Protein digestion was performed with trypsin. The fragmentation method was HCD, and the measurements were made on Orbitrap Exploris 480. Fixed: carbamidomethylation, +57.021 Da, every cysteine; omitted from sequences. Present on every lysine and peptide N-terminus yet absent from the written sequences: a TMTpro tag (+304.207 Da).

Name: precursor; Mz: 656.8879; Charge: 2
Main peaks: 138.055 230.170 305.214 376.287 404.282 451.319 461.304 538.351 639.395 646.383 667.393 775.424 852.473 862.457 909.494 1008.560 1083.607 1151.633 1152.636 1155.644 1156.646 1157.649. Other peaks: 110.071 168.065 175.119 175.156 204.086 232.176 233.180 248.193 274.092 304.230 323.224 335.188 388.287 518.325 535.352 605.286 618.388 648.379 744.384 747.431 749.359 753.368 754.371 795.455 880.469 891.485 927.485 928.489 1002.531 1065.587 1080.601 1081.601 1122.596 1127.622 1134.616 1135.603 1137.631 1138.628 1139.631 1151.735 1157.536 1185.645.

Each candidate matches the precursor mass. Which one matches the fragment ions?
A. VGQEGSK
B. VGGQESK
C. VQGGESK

B - VGGQESK.

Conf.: 0.99
Fragment annotation:
m/z 305.214: cleaved tag
m/z 376.287: a1
m/z 404.282: b1
m/z 451.319: y1
m/z 461.304: b2
m/z 518.325: b3
m/z 538.351: y2
m/z 618.388: a4
m/z 646.383: b4
m/z 648.379: parent-NH3++
m/z 667.393: y3
m/z 747.431: a5
m/z 775.424: b5
m/z 795.455: y4
m/z 852.473: y5
m/z 862.457: b6
m/z 891.485: y6-H2O
m/z 909.494: y6